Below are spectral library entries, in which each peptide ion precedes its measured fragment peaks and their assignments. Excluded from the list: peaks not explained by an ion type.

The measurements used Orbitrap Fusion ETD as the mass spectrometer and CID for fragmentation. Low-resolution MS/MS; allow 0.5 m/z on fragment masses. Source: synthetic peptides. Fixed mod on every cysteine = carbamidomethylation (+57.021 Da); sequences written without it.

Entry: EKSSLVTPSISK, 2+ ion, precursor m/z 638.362
'629.24','100' p-18^2
'1018.54','19' y10
'731.45','15' y7
'632.35','13' y6
'531.39','12' y5
'574.12','9' y11^2
'1019.57','9' y10 M+1
'626.35','9' b6-18
'931.50','7' y9
'240.16','7' b2-18
'527.31','6' b5-18
'614.39','6' y6-18
'732.41','6' y7 M+1
'545.38','5' b5
'727.44','5' b7-18
'844.49','4' y8
'745.46','3' b7
'932.51','3' y9 M+1
'234.21','3' y2
'1042.54','3' b10
'532.31','3' y5 M+1
Reliability: confident, 99%